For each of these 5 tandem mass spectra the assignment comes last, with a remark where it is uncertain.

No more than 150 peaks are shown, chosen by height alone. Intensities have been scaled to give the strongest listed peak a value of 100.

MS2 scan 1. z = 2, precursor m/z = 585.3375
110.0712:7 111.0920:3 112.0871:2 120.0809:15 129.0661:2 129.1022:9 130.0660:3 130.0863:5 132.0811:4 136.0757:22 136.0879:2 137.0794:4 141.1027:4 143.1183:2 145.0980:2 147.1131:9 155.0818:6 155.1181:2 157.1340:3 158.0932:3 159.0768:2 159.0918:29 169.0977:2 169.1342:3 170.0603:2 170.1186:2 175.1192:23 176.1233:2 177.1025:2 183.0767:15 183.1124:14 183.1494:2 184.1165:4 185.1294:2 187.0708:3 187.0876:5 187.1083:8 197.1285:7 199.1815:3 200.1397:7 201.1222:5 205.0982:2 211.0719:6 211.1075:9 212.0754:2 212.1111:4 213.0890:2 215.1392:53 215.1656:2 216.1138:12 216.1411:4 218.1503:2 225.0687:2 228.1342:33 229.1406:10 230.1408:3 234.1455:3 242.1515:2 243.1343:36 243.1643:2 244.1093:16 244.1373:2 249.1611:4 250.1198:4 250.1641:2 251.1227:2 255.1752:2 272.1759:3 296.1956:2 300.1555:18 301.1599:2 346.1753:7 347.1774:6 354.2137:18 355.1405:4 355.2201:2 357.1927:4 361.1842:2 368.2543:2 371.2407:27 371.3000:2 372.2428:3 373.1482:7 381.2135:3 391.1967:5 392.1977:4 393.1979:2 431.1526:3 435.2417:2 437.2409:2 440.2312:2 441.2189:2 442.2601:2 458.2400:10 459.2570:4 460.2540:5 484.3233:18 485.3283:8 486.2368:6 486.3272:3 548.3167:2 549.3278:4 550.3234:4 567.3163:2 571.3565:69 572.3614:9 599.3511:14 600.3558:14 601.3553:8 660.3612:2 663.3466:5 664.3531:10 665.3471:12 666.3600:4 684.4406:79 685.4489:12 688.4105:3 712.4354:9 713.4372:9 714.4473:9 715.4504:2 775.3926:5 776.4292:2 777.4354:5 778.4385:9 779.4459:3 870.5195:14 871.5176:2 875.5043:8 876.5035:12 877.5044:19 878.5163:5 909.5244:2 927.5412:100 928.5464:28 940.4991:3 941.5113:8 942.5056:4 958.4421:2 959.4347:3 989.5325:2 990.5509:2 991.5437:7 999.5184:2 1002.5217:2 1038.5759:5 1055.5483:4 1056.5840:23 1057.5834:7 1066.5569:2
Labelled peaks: y1 = 175.1192 | y3 = 371.2407 | y4 = 484.3233 | y5 = 571.3565 | y6 = 684.4406 | y7 = 870.5195 | y8 = 927.5412 | y9 = 1056.5840 | b2 = 243.1343 | b3 = 300.1555 | b4 = 486.2368 | y1-NH3 = 158.0932 | y3-NH3 = 354.2137 | y8-H2O = 909.5244 | y9-H2O = 1038.5759 | a2 = 215.1392 | a4 = 458.2400 | int(EG-CO) = 159.0768 | int(PV-CO) = 169.1342 | int(LS-H2O) = 183.1124 | int(EG) = 187.0708 | int(PV) = 197.1285 | int(LS) = 201.1222 | int(GW-CO) = 216.1138 | int(GW) = 244.1093 | int(EGW-H2O) = 355.1405 | int(GWL) = 357.1927 | int(EGW) = 373.1482 | Imm-R-NH3 = 112.0871 | Imm-W = 159.0918 | y1 M+1 = 176.1233 | int(LS-H2O) M+1 = 184.1165 | a2 M+1 = 216.1411 | b2 M+1 = 244.1373 | b3 M+1 = 301.1599 | y3-NH3 M+1 = 355.2201 | y3 M+1 = 372.2428 | y4 M+1 = 485.3283 | y4 M+2 = 486.3272 | y5 M+1 = 572.3614 | y6 M+1 = 685.4489 | y7 M+1 = 871.5176 | y8 M+1 = 928.5464 | y9 M+1 = 1057.5834
First choice: LEGWLSLPVR
Posterior probability: 99%
Alternative assignments: none
Bond coverage: 8 of 9
Organism: Homo sapiens

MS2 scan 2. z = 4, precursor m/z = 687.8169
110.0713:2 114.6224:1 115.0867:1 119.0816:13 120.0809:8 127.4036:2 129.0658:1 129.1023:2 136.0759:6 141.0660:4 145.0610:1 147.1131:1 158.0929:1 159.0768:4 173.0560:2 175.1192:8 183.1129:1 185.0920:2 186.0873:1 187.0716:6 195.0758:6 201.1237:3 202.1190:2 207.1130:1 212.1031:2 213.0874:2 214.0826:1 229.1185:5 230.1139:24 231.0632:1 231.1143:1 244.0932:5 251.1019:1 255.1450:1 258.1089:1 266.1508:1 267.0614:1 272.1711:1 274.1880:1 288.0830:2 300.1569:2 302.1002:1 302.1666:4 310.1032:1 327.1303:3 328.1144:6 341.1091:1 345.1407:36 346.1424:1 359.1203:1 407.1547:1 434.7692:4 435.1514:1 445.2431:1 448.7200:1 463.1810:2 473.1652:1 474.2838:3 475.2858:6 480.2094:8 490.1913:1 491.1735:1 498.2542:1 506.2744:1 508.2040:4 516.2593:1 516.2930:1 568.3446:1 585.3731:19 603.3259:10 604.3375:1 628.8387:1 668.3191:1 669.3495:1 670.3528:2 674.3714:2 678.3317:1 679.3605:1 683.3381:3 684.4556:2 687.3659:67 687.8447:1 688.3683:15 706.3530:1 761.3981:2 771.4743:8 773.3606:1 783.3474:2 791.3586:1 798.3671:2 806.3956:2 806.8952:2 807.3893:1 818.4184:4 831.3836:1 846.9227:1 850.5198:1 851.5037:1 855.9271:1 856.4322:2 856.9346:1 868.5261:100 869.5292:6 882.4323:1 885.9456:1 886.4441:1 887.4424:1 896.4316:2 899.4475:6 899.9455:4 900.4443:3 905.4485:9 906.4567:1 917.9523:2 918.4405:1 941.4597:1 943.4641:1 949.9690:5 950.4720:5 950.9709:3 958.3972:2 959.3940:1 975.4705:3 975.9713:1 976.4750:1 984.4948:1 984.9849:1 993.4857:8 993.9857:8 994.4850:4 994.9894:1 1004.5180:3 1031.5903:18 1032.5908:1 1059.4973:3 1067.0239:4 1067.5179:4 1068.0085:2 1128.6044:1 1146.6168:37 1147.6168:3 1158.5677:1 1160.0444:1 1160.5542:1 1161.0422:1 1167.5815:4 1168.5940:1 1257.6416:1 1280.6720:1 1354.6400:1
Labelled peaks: y1 = 175.1192 | y3 = 498.2542 | y5 = 683.3381 | y6 = 798.3671 | y7 = 958.3972 | y11 = 1354.6400 | y13^2 = 806.3956 | y14^2 = 855.9271 | y15^2 = 899.4475 | y16^2 = 949.9690 | y17^2 = 993.4857 | y18^2 = 1067.0239 | y20^2 = 1160.0444 | b2 = 187.0716 | b3 = 302.1002 | b4 = 359.1203 | y1-NH3 = 158.0929 | y14-H2O^2 = 846.9227 | y16-NH3^2 = 941.4597 | b4-H2O = 341.1091 | a2 = 159.0768 | Imm-H = 110.0713 | Imm-F = 120.0809 | y13^2 M+1 = 806.8952 | y14^2 M+1 = 856.4322 | y14^2 M+2 = 856.9346 | y15^2 M+1 = 899.9455 | y15^2 M+2 = 900.4443 | y16^2 M+1 = 950.4720 | y16^2 M+2 = 950.9709 | y7 M+1 = 959.3940 | y17^2 M+1 = 993.9857 | y17^2 M+2 = 994.4850 | y17^2 M+3 = 994.9894 | y18^2 M+1 = 1067.5179 | y20^2 M+1 = 1160.5542
First choice: ADDGAGEFSTSVTRPSVLC(+57.02)DGQWHR
Posterior probability: 90%
Alternative assignments: none
Bond coverage: 16 of 24
Organism: Homo sapiens

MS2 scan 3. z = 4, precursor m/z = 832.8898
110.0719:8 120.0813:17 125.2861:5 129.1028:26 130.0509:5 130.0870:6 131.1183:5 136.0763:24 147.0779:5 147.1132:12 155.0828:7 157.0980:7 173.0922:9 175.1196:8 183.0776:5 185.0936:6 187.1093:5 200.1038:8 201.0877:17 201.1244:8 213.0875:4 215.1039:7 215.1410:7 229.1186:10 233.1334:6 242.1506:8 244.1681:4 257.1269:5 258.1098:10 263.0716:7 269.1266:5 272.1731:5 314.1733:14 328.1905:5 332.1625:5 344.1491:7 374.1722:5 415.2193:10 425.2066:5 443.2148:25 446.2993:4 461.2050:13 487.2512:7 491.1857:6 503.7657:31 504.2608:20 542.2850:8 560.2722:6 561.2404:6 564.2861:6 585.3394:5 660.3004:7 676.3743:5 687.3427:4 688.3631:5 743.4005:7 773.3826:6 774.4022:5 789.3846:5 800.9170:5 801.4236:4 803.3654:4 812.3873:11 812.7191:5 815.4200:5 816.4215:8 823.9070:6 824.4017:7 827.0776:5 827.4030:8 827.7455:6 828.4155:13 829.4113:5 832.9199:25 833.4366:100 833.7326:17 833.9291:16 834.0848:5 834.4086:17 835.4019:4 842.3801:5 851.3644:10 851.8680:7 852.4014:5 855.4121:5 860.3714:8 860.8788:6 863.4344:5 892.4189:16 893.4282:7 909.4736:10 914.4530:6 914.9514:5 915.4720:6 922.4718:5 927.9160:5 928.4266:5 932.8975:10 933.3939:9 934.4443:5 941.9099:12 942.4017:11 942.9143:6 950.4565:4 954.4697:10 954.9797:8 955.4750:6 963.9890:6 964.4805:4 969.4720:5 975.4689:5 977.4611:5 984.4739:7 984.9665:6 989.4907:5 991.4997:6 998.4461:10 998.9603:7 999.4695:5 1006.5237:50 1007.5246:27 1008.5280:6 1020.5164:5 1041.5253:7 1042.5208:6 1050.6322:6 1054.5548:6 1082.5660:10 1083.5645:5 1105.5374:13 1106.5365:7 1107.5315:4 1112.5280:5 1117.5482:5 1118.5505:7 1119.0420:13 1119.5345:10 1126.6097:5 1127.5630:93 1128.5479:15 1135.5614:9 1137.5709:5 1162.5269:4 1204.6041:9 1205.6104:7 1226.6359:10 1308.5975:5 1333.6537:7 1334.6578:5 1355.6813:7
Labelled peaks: y1 = 147.1132 | y4 = 446.2993 | y8 = 909.4736 | y9 = 1006.5237 | y9^2 = 503.7657 | y10 = 1135.5614 | b2 = 201.0877 | b3 = 314.1733 | b4 = 415.2193 | y1-H2O = 129.1028 | y1-NH3 = 130.0870 | y4-NH3^2 = 215.1410 | y9-NH3 = 989.4907 | y10-H2O = 1117.5482 | y10-NH3 = 1118.5505 | b2-H2O = 183.0776 | b16-NH3^2 = 851.3644 | b17-NH3^2 = 932.8975 | a2 = 173.0922 | int(PGN) = 269.1266 | int(PGNYEV) = 660.3004 | Imm-H = 110.0719 | Imm-F = 120.0813 | Imm-Y = 136.0763 | b16-NH3^2 M+1 = 851.8680 | b17-NH3^2 M+1 = 933.3939 | y9 M+1 = 1007.5246 | y9 M+2 = 1008.5280
First choice: AEITFDDHKNGSC(+57.02)GVSYIAQEPGNYEVSIK
Posterior probability: 60%
Alternative assignments: none

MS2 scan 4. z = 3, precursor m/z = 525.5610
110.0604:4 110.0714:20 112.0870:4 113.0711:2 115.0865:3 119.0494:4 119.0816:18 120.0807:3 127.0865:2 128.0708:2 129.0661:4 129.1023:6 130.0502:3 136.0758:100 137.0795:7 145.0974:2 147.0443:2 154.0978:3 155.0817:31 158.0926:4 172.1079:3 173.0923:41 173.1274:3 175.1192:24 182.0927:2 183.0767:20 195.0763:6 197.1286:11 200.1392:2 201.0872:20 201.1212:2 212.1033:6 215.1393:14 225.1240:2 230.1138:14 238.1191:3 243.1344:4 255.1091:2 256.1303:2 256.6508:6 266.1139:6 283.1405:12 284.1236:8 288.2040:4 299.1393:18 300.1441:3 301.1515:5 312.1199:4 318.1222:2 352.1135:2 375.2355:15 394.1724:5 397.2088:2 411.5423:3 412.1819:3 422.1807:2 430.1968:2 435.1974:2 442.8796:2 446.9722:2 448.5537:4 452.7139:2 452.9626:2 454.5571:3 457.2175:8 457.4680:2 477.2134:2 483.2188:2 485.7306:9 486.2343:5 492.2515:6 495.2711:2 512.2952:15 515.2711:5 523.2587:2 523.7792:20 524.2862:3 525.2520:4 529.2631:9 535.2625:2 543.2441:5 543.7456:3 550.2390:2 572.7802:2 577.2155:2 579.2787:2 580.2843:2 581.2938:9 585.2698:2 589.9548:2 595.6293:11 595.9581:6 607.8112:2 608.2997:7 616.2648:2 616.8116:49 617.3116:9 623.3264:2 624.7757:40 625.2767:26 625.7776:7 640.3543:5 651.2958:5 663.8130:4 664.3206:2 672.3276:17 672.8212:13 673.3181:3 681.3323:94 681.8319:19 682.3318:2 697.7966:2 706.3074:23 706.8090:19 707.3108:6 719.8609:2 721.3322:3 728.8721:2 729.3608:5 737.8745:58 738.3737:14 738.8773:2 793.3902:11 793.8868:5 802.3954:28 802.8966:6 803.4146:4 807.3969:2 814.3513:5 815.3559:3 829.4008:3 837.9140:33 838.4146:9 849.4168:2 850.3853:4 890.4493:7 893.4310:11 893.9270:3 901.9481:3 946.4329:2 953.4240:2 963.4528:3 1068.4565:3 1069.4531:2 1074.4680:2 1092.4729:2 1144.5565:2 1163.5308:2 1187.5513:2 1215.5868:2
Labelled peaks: y1 = 175.1192 | y3 = 422.1807 | y4 = 550.2390 | y6 = 814.3513 | y7^2 = 485.7306 | y8^2 = 543.2441 | y9^2 = 624.7757 | y10^2 = 706.3074 | y1-NH3 = 158.0926 | y2-NH3 = 318.1222 | y7-NH3 = 953.4240 | y7-NH3^2 = 477.2134 | y8-NH3 = 1068.4565 | y9-NH3^2 = 616.2648 | y10-NH3^2 = 697.7966 | a2 = 299.1393 | int(YDR) = 435.1974 | Imm-R-NH3 = 112.0870 | Imm-Y = 136.0758 | Imm-Y M+1 = 137.0795 | a2 M+1 = 300.1441 | y7^2 M+1 = 486.2343 | y8^2 M+1 = 543.7456 | y9^2 M+1 = 625.2767 | y9^2 M+2 = 625.7776 | y10^2 M+1 = 706.8090 | y10^2 M+2 = 707.3108 | y6 M+1 = 815.3559 | y8-NH3 M+1 = 1069.4531
First choice: YYYDRYTQSC(+57.02)R
Posterior probability: 99%
Alternative assignments: none
Bond coverage: 8 of 10
Organism: Homo sapiens

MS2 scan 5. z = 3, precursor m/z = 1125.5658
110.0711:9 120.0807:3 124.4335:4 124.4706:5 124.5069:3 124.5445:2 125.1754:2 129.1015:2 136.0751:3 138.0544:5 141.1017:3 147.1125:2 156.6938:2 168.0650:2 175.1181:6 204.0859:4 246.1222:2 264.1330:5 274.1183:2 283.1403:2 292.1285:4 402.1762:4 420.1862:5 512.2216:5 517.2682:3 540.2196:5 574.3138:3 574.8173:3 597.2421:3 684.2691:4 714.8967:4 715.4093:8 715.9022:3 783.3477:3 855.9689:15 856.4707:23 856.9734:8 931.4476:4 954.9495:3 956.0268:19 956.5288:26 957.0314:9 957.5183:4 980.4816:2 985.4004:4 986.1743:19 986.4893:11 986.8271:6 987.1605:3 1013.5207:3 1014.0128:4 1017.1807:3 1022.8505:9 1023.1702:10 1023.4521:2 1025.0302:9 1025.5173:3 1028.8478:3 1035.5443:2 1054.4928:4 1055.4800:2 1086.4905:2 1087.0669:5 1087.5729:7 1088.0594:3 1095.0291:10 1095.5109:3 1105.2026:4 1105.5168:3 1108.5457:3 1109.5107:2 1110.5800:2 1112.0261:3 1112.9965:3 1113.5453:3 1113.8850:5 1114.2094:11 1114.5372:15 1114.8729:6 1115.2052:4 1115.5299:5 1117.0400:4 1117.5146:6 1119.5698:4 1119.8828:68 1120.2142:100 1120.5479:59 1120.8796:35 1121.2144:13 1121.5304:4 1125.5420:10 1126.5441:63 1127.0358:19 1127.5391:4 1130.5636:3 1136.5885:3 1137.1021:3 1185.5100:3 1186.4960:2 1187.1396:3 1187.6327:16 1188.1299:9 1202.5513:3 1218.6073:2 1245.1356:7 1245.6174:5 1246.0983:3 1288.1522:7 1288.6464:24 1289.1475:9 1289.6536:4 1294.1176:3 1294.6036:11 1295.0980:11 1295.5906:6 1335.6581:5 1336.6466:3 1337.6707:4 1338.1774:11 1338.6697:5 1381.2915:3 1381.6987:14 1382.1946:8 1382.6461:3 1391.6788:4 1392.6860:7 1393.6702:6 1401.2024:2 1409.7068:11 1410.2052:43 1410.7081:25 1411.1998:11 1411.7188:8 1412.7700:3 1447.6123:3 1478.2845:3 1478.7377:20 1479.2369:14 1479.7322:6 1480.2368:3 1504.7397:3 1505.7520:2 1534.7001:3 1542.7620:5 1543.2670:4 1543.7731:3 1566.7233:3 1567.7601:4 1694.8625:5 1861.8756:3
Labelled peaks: y1 = 175.1181 | y5 = 517.2682 | y10^2 = 574.3138 | y13^2 = 714.8967 | y16^2 = 855.9689 | y18^2 = 956.0268 | y19^2 = 1013.5207 | y20^2 = 1087.0669 | y21^2 = 1136.5885 | y22^2 = 1187.1396 | y24^2 = 1288.1522 | y25^2 = 1337.6707 | y27^2 = 1409.7068 | b2 = 292.1285 | b3 = 420.1862 | b11 = 1202.5513 | y27-NH3^2 = 1401.2024 | b2-H2O = 274.1183 | b3-H2O = 402.1762 | b4-NH3 = 540.2196 | b5-NH3 = 597.2421 | b6-NH3 = 684.2691 | b7-NH3 = 783.3477 | b9-NH3 = 985.4004 | b11-NH3 = 1185.5100 | b13-NH3 = 1447.6123 | b21-H2O^2 = 1105.5168 | b24-H2O^2 = 1294.1176 | b24-NH3^2 = 1294.6036 | a2 = 264.1330 | parent-H2O^3 = 1119.5698 | parent-NH3^3 = 1119.8828 | int(PAN) = 283.1403 | Imm-H = 110.0711 | Imm-F = 120.0807 | Imm-Y = 136.0751 | y10^2 M+1 = 574.8173 | y16^2 M+1 = 856.4707 | y16^2 M+2 = 856.9734 | y18^2 M+1 = 956.5288 | y18^2 M+2 = 957.0314 | y20^2 M+1 = 1087.5729 | parent-NH3^3 M+1 = 1120.2142 | parent-NH3^3 M+2 = 1120.5479 | parent-NH3^3 M+3 = 1120.8796 | b24-NH3^2 M+1 = 1295.0980 | b24-NH3^2 M+2 = 1295.5906 | y25^2 M+1 = 1338.1774 | y25^2 M+2 = 1338.6697
First choice: QYQHGSVSDTVFDSIPANPALLTYPRPGTSR
Posterior probability: 99%
Alternative assignments: none
Bond coverage: 15 of 30
Organism: Homo sapiens

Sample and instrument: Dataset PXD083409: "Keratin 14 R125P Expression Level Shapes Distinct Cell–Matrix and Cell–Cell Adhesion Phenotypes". The biological material was derived from Homo sapiens. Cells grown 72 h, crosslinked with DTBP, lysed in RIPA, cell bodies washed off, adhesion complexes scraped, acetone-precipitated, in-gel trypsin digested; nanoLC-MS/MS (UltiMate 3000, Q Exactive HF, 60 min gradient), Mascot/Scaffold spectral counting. Protein digestion was performed with trypsin. Instrument: Q Exactive HF.